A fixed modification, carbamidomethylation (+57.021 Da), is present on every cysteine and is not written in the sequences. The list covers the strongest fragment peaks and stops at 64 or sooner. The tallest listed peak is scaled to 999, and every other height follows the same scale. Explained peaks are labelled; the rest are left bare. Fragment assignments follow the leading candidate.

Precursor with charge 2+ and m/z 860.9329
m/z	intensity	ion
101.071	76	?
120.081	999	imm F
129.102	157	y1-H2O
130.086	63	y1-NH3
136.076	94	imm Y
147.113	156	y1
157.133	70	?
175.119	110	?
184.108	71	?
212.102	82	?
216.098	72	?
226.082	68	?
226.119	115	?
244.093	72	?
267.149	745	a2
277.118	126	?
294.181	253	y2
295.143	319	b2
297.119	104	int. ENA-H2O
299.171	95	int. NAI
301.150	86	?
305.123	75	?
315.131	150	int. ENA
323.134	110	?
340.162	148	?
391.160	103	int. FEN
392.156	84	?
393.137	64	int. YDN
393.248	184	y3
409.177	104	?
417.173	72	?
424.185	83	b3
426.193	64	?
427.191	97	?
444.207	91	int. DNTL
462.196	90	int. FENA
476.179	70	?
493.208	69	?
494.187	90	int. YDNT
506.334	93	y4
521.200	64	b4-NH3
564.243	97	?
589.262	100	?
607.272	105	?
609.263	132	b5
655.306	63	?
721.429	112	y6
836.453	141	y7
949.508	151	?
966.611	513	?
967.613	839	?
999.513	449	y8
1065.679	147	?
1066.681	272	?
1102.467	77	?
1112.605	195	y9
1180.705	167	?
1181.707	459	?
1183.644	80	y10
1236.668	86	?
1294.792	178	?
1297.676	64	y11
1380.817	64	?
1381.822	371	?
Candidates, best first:
1) FFENAIYDNTLVFK	99%
Molecular formula: C83H117N17O23
Monoisotopic mass: 1719.8508 Da
Mass error: +0.2 ppm
Matched intensity: 48%
Cleavages seen: 11 of 13
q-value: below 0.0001
Protein: Type III pantothenate kinase (coaX, A0AAI8MMT1)
Precursor neutral mass: 1719.851 Da
Looks chimeric with: NPQSIDVPNLLLLQR [z=2] - y1 175.12, b2 212.10, b3 340.16, b4 427.19, b6 655.31, y8 966.61, y9 1065.68, y10 1180.71, y12 1380.82

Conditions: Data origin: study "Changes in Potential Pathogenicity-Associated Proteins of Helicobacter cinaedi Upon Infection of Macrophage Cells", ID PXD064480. Origin (species): Helicobacter cinaedi CCUG 18818 = ATCC BAA-847. Proteome of Helicobacter cinaedi strain BAA-847 was profiled under standard culture conditions and after 24 h infection of M1-type macrophages derived from donor blood, to find proteins linked to pathogenicity and foam cell formation. Bacterial cells lysed in SDS/urea, reduced with DTT, alkylated with iodoacetamide, trypsin digested, StageTip desalted; nanoLC on 50 cm C18 column, Q Exactive HF-X DDA top-15 HCD; Mascot and X! Tandem search. Recorded for this sample: strain: ATCC BAA-847. The protein sample was treated with trypsin for digestion.